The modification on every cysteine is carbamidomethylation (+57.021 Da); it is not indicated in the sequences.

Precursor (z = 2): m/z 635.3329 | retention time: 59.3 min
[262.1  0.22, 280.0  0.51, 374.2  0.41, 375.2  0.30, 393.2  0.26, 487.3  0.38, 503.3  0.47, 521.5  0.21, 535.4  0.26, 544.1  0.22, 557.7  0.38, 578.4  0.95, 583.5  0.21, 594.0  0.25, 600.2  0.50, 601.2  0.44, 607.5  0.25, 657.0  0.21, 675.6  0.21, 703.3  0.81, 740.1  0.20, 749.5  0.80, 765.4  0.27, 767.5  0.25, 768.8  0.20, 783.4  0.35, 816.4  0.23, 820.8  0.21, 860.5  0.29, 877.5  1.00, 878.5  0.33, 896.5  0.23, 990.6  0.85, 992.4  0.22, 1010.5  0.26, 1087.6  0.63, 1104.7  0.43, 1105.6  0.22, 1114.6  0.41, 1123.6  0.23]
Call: [Formyl]-HNLQDFINIK
Assignment confidence: 0.85
Could also be: none of these, 0.15
Modified residues: formylation on the N-terminus
Formula: C57H88N16O17
Monoisotopic mass: 1268.6513 Da
Share of listed intensity explained: 51%
Cleavages seen: 8 of 9
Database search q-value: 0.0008
Observed mass: 1268.651 Da
Order not shown by the fragments: D5-F6
Peaks accounted for: 262.1 b2-H2O | 280.0 b2 | 374.2 y3 | 393.2 b3 | 487.3 y4 | 503.3 b4-H2O | 521.5 b4 | 749.5 y6 | 765.4 b6-H2O | 783.4 b6 | 860.5 y7-NH3 | 877.5 y7 | 878.5 y7 13C | 896.5 b7 | 990.6 y8 | 992.4 b8-H2O | 1010.5 b8 | 1104.7 y9 | 1123.6 b9

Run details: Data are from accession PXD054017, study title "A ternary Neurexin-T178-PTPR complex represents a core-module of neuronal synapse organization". Organisms in this study: Mus musculus and Rattus norvegicus. The sample: material: brain membrane fraction; treatment: affinity purification with anti-GBRG2; method: Orbitrap Elite, CID top10. For digestion, trypsin was used. Expect fragment mass errors of up to 0.5 m/z.